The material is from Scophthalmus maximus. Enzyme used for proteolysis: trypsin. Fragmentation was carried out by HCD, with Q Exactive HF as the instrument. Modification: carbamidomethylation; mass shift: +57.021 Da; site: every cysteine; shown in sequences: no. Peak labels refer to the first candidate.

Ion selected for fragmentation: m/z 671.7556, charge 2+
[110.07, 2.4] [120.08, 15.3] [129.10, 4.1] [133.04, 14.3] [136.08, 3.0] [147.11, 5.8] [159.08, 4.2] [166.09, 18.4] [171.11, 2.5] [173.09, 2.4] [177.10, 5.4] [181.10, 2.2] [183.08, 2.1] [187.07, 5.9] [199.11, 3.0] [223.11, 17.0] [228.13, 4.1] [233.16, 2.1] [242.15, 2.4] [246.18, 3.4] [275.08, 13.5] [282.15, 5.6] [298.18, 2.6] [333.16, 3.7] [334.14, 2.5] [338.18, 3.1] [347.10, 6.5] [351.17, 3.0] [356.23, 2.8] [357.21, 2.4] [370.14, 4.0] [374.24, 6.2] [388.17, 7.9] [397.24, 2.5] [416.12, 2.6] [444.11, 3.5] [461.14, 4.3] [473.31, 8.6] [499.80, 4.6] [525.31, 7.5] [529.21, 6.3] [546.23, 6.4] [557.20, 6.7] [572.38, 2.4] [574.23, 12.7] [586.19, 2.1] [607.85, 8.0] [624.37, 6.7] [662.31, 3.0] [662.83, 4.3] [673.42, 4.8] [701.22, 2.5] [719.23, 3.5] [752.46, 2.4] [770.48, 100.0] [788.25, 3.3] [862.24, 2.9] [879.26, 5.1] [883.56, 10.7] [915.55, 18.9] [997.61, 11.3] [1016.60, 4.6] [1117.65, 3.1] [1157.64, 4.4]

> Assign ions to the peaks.
166.09 → y1 +F
223.11 → y2 +G
351.17 → y3 +Q
719.23 → b6
879.26 → b7 +C
333.16 → y3-H2O
334.14 → y3-NH3
183.08 → b2-H2O
586.19 → b5-H2O
701.22 → b6-H2O
862.24 → b7-NH3
173.09 → a2
120.08 → Imm-F
133.04 → Imm-C(cam)

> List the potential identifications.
{"EAENCDCLQGF": "near certain, 99%"}

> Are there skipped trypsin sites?
The peptide contains none.

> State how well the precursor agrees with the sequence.
m/z calculated: 671.7556. Resulting error: +0.1 ppm.

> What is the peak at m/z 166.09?
m/z 166.09 represents y1, namely the last residue (F), charge 1+.

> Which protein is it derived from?
Putative tectonic-2 (SMAX5B_016455, A0A2U9BV49), residues 123 to 133 (other genes whose proteins hold it: 5).